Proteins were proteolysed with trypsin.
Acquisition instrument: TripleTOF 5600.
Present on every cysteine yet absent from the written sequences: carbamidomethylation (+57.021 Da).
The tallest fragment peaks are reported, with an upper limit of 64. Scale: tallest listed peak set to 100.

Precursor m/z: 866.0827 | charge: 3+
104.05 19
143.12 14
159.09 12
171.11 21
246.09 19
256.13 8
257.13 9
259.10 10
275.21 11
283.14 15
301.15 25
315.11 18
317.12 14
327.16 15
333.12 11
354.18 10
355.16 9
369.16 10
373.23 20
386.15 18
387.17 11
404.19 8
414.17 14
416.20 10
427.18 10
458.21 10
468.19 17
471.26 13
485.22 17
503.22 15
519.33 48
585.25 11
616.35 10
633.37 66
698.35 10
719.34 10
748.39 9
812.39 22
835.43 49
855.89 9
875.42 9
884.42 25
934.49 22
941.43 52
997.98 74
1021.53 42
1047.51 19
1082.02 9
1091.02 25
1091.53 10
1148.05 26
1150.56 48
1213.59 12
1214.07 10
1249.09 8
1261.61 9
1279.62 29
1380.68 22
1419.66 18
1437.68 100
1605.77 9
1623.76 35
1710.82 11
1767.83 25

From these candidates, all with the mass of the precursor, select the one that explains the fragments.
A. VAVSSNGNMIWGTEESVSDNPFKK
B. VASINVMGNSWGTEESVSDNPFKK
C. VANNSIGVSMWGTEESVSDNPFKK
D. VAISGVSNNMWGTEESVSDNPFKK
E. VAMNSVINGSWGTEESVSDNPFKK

The answer is E.

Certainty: very strong
Fragment matches: {"y2": 275.21, "y4": 519.33, "y5": 633.37, "y6": 748.39, "y7": 835.43, "y8": 934.49, "y9": 1021.53, "y10": 1150.56, "y11": 1279.62, "y12": 1380.68, "y13": 1437.68, "y13++": 719.34, "y14": 1623.76, "y14++": 812.39, "y15": 1710.82, "y15++": 855.89, "y16": 1767.83, "y16++": 884.42, "y17++": 941.43, "y18++": 997.98, "y19++": 1047.51, "y20++": 1091.02, "y21++": 1148.05, "y22++": 1213.59, "y23++": 1249.09, "b2": 171.11, "b4": 416.20, "b5": 503.22, "y5-NH3": 616.35, "y11-H2O": 1261.61, "y13-H2O": 1419.66, "y14-H2O": 1605.77, "y16-H2O++": 875.42, "y20-H2O++": 1082.02, "b5-H2O": 485.22, "b7-NH3": 698.35, "a2": 143.12, "internal NGS": 259.10, "internal NSV-H2O": 283.14, "internal NSV": 301.15, "internal MNS-H2O": 315.11, "internal MNS": 333.12, "internal PFK": 373.23, "M immonium": 104.05, "W immonium": 159.09}